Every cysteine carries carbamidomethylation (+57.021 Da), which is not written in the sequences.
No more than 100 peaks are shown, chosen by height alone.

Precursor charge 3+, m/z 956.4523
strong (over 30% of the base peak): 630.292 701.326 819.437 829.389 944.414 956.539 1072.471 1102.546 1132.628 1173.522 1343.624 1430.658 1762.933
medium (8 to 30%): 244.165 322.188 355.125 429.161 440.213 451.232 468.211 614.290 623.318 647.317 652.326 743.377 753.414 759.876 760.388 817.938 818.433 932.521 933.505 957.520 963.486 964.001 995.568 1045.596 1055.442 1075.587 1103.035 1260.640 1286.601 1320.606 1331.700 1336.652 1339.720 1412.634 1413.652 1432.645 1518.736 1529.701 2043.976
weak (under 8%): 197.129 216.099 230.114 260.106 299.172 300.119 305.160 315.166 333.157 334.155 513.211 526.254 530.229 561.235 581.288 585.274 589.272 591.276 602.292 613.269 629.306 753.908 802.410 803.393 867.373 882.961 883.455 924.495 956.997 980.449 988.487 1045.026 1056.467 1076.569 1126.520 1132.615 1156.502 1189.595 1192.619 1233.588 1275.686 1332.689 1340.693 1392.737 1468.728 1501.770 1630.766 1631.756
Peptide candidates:
1. ANFTNVIDTNFTVSGLTQDQSYEFR: high, 99%
Mass error: -2.1 ppm
Explained intensity: 41%
Backbone bonds with an ion: 14 of 24
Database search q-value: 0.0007
Neutral mass: 2866.335 Da
Order not fixed by the main ion series: A1-F3, T4-V6, I7-F11, T12-V13, F24-R25
Peak identities: 322.188 -> y2+, 451.232 -> y3+, 614.290 -> y4+, 701.326 -> y5+, 829.389 -> y6+, 944.414 -> y7+, 1072.471 -> y8+, 1173.522 -> y9+, 1286.601 -> y10+, 1343.624 -> y11+, 1430.658 -> y12+, 1630.766 -> y14+, 333.157 -> b3+, 647.317 -> b6+, 1055.442 -> y8-NH3+, 1156.502 -> y9-NH3+, 1412.634 -> y12-H2O+, 530.229 -> b5-H2O+, 629.306 -> b6-H2O+, 630.292 -> b6-NH3+, 743.377 -> b7-NH3+, 305.160 -> a3+, 216.099 -> int(TN), 230.114 -> int(TQ), 315.166 -> int(TNV), 1631.756 -> y14+ 13C

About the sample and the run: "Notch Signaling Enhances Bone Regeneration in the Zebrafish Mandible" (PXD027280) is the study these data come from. The sample originates from Danio rerio. Proteins were subjected to digestion with trypsin. Instrument: Q Exactive HF. Fragment m/z values are singly charged equivalents where a charge could be assigned, and as recorded otherwise.